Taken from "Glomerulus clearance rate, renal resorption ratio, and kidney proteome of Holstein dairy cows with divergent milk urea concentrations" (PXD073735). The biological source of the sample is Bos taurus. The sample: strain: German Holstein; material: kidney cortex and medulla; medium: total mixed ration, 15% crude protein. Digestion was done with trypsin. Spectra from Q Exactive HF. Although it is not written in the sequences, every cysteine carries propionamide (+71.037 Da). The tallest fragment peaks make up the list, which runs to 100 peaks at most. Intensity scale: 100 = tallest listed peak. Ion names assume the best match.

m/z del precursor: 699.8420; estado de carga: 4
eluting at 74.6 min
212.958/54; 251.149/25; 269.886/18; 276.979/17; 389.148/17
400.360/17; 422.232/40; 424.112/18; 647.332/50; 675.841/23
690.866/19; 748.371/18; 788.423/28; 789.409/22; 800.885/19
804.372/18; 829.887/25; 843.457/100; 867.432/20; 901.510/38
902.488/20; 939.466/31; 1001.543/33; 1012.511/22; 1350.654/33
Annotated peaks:
| m/z | ion |
|---|---|
| 251.149 | LH internal |
| 389.148 | CVD internal |
| 422.232 | y7^2+ |
| 647.332 | y5 |
| 675.841 | y12^2+ |
| 829.887 | b13^2+ |
| 843.457 | y7 |
| 1001.543 | y9 |
| 1012.511 | y17^2+ |
| 1350.654 | y12 |
Leading candidate: CPCVDLFYLHLPDHGTPVEETLR
Conf.: 0.90
PTMs: only the fixed ones
Backbone bonds with an ion: 6 of 22
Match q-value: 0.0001
Neutral mass: 2795.339 Da